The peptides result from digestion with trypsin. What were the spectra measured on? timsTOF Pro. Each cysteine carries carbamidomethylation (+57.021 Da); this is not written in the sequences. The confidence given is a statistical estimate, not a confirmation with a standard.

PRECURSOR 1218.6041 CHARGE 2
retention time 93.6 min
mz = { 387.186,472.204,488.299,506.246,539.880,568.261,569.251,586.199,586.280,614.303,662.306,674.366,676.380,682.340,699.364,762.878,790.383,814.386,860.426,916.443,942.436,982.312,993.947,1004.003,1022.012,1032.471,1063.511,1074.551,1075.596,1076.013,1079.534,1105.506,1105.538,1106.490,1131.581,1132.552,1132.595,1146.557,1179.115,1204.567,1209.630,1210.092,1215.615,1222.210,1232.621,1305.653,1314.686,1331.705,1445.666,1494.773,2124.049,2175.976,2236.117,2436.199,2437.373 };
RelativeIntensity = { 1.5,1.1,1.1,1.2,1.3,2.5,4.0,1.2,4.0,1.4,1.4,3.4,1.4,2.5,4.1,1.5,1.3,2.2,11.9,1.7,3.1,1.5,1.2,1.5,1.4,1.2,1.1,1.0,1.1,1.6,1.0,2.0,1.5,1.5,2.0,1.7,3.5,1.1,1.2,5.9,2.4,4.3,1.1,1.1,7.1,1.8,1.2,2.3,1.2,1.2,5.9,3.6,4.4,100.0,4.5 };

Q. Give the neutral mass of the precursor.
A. Neutral mass: 2435.194 Da; formula: (m/z − 1.00728) × 2.

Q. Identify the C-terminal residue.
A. Lysine, symbol K.

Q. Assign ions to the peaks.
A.
488.299,y4
674.366,y6 +GE
860.426,y8 +GE
1074.551,y10 +TI
1131.581,y11 +G
1232.621,y12 +T
1331.705,y13 +V
1494.773,y14 +Y
2236.117,y21
586.280,b6
699.364,b7 +I
814.386,b8 +D
942.436,b9 +Q
1105.506,b10 +Y
1204.567,b11 +V
1215.615,y12-NH3
1314.686,y13-NH3
568.261,b6-H2O
569.251,b6-NH3
682.340,b7-NH3
1445.666,b14-H2O
1210.092,parent-NH3++
2436.199,parent

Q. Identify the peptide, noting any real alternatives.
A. AEISNAIDQYVTGTIGEGEDLIK (99%)